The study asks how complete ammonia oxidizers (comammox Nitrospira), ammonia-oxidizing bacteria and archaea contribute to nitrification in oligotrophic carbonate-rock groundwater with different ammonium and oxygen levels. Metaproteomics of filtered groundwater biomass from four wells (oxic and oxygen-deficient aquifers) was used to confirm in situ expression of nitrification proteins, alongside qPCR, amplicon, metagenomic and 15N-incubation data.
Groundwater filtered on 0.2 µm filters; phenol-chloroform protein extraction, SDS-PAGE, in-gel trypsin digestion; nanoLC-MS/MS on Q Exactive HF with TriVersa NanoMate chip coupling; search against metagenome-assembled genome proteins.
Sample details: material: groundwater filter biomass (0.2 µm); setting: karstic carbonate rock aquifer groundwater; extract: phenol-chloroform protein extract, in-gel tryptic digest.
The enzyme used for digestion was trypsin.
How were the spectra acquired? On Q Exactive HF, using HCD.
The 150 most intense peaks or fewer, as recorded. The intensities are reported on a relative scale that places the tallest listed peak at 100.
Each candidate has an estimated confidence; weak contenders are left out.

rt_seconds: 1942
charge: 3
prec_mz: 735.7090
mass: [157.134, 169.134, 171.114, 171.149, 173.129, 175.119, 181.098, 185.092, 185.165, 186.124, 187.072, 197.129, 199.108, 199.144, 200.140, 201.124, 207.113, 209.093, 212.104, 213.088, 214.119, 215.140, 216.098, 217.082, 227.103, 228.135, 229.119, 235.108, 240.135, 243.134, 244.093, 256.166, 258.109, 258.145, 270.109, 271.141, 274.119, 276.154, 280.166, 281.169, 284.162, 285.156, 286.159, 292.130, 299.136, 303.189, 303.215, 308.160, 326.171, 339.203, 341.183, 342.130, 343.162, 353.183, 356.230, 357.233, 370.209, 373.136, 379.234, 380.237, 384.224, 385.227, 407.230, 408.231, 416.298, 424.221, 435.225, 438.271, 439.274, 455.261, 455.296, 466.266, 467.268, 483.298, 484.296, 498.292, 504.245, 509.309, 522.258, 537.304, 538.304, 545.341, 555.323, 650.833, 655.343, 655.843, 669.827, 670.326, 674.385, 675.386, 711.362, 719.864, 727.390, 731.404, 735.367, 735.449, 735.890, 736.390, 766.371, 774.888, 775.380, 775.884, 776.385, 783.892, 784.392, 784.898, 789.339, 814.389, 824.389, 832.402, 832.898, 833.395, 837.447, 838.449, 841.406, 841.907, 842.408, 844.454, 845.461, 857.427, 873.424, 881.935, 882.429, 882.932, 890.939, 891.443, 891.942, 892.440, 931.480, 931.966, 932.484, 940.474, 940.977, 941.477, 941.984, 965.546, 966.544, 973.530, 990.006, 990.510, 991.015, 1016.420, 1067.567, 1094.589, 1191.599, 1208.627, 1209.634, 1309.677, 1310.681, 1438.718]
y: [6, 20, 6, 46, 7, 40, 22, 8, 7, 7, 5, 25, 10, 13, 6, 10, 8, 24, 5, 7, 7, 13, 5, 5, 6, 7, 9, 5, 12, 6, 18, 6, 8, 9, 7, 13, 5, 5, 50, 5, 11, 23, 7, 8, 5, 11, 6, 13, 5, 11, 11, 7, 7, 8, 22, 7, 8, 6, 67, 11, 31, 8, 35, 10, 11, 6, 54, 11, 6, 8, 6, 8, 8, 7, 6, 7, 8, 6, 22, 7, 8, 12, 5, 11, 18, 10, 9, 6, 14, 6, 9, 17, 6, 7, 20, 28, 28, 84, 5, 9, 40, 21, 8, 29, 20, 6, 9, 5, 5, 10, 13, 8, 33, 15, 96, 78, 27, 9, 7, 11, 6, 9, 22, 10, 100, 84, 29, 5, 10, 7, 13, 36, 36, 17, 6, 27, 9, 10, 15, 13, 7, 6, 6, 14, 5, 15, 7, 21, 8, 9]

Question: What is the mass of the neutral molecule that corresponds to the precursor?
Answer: From (m/z − 1.00728) × 3 we get 2204.105 Da.

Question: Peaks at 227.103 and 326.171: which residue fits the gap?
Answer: Taking the difference yields 99.068, in agreement with valine (V), residue mass 99.068.

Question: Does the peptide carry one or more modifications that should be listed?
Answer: No modification to report.

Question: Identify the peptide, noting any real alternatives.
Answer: EPVVVDQETNEKYEEIKR, probability 99%

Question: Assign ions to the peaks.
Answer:
  169.134 PV-CO internal
  171.149 VV-CO internal
  175.119 y1
  197.129 PV internal
  199.108 a2
  199.144 VV internal
  200.140 y3-NH3²⁺
  209.093 b2-H2O
  215.140 EI-CO internal
  216.098 TN internal
  227.103 b2
  240.135 EK-H2O internal
  243.134 EI internal
  244.093 DQ internal
  258.109 QE internal
  258.145 EK internal
  303.215 y2
  308.160 b3-H2O
  326.171 b3
  343.162 VDQ internal
  373.136 DQE internal
  407.230 b4-H2O
  408.231 b4-H2O iso1
  416.298 y3
  545.341 y4
  655.343 y10²⁺
  655.843 y10²⁺ iso1
  674.385 y5
  675.386 y5 iso1
  719.864 y11²⁺
  766.371 b13²⁺
  774.888 y12-H2O²⁺
  775.380 y12-NH3²⁺
  775.884 y12-NH3²⁺ iso1
  776.385 y12-NH3²⁺ iso2
  783.892 y12²⁺
  784.392 y12²⁺ iso1
  784.898 y12²⁺ iso2
  832.402 y13-H2O²⁺
  832.898 y13-NH3²⁺
  833.395 y13-NH3²⁺ iso1
  837.447 y6
  838.449 y6 iso1
  841.406 y13²⁺
  841.907 y13²⁺ iso1
  842.408 y13²⁺ iso2
  881.935 y14-H2O²⁺
  882.429 y14-NH3²⁺
  882.932 y14-NH3²⁺ iso1
  890.939 y14²⁺
  891.443 y14²⁺ iso1
  891.942 y14²⁺ iso2
  892.440 y14²⁺ iso3
  931.966 y15-NH3²⁺
  940.474 y15²⁺
  940.977 y15²⁺ iso1
  941.477 y15²⁺ iso2
  941.984 y15²⁺ iso3
  965.546 y7
  966.544 y7 iso1
  990.006 y16²⁺
  990.510 y16²⁺ iso1
  991.015 y16²⁺ iso2
  1094.589 y8
  1191.599 y9-NH3
  1208.627 y9
  1209.634 y9 iso1
  1309.677 y10
  1310.681 y10 iso1
  1438.718 y11

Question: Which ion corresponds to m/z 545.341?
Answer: m/z 545.341 is due to y4, that is, the last 4 residues (EIKR), charge 1+.

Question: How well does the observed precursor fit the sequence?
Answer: Error in ppm: +4.1 (calculated m/z 735.7060).